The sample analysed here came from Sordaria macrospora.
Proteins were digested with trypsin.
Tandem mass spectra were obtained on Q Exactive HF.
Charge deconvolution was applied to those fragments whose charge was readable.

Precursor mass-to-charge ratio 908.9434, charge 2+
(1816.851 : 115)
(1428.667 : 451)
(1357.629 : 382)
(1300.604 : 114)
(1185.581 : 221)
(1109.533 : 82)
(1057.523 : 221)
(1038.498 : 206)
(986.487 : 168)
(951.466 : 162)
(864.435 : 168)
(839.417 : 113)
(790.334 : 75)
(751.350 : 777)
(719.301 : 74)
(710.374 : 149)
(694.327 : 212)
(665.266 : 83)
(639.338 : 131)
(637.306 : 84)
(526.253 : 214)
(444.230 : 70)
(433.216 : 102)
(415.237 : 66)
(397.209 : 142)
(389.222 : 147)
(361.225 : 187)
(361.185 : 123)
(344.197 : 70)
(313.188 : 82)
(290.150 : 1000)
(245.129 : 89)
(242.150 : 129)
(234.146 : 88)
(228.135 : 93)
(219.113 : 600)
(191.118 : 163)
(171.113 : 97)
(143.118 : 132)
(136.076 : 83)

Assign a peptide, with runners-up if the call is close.
FAAVAGDGAAFEAIEYSK
Est. probability: 99%

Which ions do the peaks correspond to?
m/z 136.076: immonium Y
m/z 143.118: int(AV-CO)
m/z 171.113: int(AV)
m/z 191.118: a2+
m/z 219.113: b2+
m/z 228.135: int(VAG)
m/z 234.146: y2+
m/z 242.150: int(AAV)
m/z 290.150: b3+
m/z 313.188: int(AAVA)
m/z 361.225: a4+
m/z 389.222: b4+
m/z 397.209: y3+
m/z 526.253: y4+
m/z 639.338: y5+
m/z 710.374: y6+
m/z 839.417: y7+
m/z 986.487: y8+
m/z 1057.523: y9+
m/z 1185.581: y11+
m/z 1300.604: y12+
m/z 1357.629: y13+
m/z 1428.667: y14+

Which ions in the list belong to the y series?
y2, y3, y4, y5, y6, y7, y8, y9, y11, y12, y13 and y14.